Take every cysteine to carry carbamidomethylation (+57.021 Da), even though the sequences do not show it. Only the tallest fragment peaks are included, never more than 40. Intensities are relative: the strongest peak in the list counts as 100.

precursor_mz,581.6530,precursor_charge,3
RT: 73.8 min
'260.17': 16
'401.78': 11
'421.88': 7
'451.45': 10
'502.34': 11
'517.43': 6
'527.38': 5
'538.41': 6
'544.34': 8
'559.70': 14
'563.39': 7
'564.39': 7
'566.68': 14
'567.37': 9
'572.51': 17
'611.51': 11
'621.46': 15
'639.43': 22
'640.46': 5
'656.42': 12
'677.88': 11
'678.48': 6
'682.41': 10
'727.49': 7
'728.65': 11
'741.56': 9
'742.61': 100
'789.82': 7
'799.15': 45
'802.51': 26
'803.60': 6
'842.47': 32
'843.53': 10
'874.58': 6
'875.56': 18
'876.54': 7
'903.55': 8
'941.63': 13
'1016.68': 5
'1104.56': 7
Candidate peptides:
#1 AVRSLEADVYHLELK	almost certain, 99%
Mods: none
Molecular formula: C78H127N21O24
Monoisotopic mass: 1741.9363 Da
Share of listed intensity explained: 68%
Bond coverage: 10 of 14
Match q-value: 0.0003
Species: Bacillus subtilis
Observed mass: 1741.937 Da
Matched peaks: 742.61: b13²⁺ | 799.15: b14²⁺ | 842.47: b8 | 802.51: y6 | 639.43: y5 | 260.17: y2 | 621.46: b11²⁺ or y5-H2O | 941.63: b9 | 656.42: b6 | 401.78: y6²⁺ | 502.34: y4 | 677.88: b12²⁺ | 451.45: y7²⁺ | 843.53: b8 isotope | 1104.56: b10 | 421.88: b8²⁺ | 727.49: b7 | 803.60: y6 isotope | 640.46: y5 isotope | 1016.68: y8 | 527.38: b5

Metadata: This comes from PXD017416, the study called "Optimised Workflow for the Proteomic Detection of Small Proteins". The sample was sourced from Bacillus subtilis subsp. subtilis str. 168. Sample conditions: strain: 168 trp+; material: cells; extract: Lys-C digest; method: LTQ Orbitrap Elite, CID. The experiment used CID for fragmentation. MS2 resolution: low (0.5 m/z tolerance).